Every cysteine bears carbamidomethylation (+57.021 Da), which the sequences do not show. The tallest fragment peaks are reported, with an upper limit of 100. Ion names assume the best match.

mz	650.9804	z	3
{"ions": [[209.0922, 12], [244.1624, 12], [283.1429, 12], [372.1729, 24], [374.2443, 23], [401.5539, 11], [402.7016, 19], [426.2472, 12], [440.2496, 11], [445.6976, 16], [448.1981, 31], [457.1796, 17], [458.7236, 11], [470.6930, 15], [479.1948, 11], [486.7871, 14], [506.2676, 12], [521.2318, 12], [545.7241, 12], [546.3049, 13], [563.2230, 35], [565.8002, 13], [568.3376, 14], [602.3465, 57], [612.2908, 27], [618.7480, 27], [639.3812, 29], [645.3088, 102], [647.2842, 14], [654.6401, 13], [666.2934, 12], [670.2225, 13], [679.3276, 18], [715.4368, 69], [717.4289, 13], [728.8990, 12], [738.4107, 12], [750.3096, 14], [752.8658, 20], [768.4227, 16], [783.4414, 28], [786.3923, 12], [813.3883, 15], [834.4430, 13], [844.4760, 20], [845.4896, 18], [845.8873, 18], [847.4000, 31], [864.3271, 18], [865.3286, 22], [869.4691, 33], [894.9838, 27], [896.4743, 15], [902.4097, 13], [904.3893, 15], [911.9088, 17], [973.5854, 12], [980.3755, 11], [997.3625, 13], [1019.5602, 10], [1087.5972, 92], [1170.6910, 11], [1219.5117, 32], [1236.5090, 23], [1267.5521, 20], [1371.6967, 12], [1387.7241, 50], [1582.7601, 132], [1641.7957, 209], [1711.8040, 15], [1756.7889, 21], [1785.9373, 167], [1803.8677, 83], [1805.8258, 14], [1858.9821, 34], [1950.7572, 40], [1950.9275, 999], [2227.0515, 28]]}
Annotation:
y3+ +LNK 374.2443
y5+ +EV 602.3465
y6+ +I 715.4368
y7+ +E 844.4760
y8++ +K 486.7871
y9+ +D 1087.5972
y14+ 1803.8677
b3+ +FYH 448.1981
b4+ +D 563.2230
b6+ +WN[+0.9840] 864.3271
b9+ +DKE 1236.5090
b9++ 618.7480
b13++ 845.8873
y11-NH3+ 1371.6967
b8-NH3++ 545.7241
b10-H2O++ 666.2934
a2+ 283.1429
precursor-NH3+++ 645.3088
precursor+ 1950.9275
int. EIE 372.1729
Leading candidate: FYHDWN[+0.9840]DKEIEVLNK (0.95)
Modified residues: deamidation on N6; Mass error: +1.8 ppm; Share of listed intensity explained: 53%; Bond coverage: 10 of 14; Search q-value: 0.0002; Protein: Obg-like ATPase 1 (OLA1, Q9NTK5); Neutral mass: 1949.919 Da; Order not shown by the fragments: Y2-H3, W5-N6, E11-V12, N14-K15

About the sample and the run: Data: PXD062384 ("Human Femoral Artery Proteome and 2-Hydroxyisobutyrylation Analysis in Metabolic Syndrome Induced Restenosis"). The sample derives from Homo sapiens. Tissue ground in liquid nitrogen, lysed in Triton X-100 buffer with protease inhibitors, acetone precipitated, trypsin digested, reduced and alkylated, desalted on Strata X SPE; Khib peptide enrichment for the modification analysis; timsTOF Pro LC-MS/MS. Cleaved with trypsin. Source instrument: timsTOF Pro. Fragment peaks have been charge-reduced to 1+ wherever their charge could be determined.